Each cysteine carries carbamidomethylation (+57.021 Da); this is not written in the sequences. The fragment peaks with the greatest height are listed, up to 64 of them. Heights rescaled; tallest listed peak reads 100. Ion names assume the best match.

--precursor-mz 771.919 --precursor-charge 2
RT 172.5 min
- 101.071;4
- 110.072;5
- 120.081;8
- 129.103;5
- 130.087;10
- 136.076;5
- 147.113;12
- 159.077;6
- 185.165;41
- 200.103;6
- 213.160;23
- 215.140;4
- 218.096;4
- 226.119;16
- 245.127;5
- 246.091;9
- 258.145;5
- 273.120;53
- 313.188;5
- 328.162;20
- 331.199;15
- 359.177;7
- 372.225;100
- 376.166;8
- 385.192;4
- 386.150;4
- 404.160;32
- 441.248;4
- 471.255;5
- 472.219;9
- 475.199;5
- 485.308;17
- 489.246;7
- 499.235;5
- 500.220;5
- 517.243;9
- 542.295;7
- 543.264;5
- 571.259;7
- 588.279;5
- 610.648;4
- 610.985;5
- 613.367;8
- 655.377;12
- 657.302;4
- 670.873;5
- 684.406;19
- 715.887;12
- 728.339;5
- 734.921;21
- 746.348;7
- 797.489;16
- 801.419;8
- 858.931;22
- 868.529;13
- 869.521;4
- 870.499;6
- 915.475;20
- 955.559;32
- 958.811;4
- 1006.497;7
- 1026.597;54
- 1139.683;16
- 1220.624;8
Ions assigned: 101.071 (Imm-Q); 129.103 (y1-H2O); 130.087 (y1-NH3); 147.113 (y1); 159.077 (b2); 200.103 (int. AQ); 218.096 (int. NM-CO); 226.119 (int. PQ); 245.127 (a3); 246.091 (int. NM); 258.145 (y2-NH3); 273.120 (b3); 313.188 (int. LAQ); 359.177 (int. NMI); 372.225 (y3); 376.166 (a4); 386.150 (b4-H2O); 404.160 (b4); 485.308 (y4); 489.246 (a5); 499.235 (b5-H2O); 500.220 (b5-NH3); 517.243 (b5); 571.259 (b6-NH3); 588.279 (b6); 613.367 (y5); 657.302 (b7-H2O); 684.406 (y6); 728.339 (b8-H2O); 746.348 (b8); 797.489 (y7); 868.529 (y8); 955.559 (y9); 1026.597 (y10); 1139.683 (y11)
Suggested sequence: SANMIASALAQIPQK
Estimated confidence: 99%
Also possible: nothing close
Calculated monoisotopic mass: 1541.8236 Da; Explained intensity: 64%; Bond coverage: 12 of 14

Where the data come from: The sample material stems from Homo sapiens. Experimental condition: method: Q Exactive, LC-MS/MS. Frag. method: HCD.